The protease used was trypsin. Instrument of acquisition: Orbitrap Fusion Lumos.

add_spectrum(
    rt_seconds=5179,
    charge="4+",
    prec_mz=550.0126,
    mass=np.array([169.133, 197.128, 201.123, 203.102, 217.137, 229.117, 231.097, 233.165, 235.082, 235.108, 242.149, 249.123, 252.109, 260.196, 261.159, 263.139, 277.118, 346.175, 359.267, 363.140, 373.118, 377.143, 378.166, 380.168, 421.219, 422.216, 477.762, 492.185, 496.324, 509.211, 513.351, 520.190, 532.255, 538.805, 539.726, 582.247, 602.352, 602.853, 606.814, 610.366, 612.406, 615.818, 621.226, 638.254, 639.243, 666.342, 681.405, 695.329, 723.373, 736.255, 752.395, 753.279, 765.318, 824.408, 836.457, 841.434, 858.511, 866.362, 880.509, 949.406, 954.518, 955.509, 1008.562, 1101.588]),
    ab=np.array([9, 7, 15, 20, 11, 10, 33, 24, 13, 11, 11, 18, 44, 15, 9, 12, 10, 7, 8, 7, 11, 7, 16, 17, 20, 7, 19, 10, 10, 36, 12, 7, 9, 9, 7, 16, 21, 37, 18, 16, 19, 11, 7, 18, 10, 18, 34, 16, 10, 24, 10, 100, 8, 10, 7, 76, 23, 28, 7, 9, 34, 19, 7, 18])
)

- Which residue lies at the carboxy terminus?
  Lysine, written K.

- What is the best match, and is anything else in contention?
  {"NHQEEDLTEFLC(cam)ANHVLK": 0.99}

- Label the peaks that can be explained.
  201.123: internal DL-CO, 203.102: internal TE-CO, 229.117: internal DL, 231.097: internal TE, 233.165: internal FL-CO, 235.082: b2-NH3+, 249.123: internal EF-CO, 252.109: b2+, 260.196: y2+, 261.159: internal FL, 277.118: internal EF, 359.267: y3+, 363.140: b3-NH3+, 377.143: b6++, 378.166: internal TEF, 380.168: b3+, 421.219: y7++, 422.216: internal ANHV, 477.762: y8++, 492.185: b4-NH3+, 496.324: y4+, 509.211: b4+, 539.726: b9-H2O++, 606.814: y10-H2O++, 610.366: y5+, 615.818: y10++, 621.226: b5-NH3+, 638.254: b5+, 666.342: y11++, 681.405: y6+, 736.255: b6-NH3+, 753.279: b6+, 824.408: y7-NH3+, 841.434: y7+, 866.362: b7+, 949.406: b8-H2O+, 954.518: y8+, 1101.588: y9+

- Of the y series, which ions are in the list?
  y2, y3, y4, y5, y6, y7, y8, y9, y10 and y11.

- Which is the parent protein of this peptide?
  Protein canopy homolog 3 (CNPY3, Q9BT09), residues 183 to 200.

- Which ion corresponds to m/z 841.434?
  m/z 841.434 is due to y7+, that is, the last 7 residues (CANHVLK), charge 1+.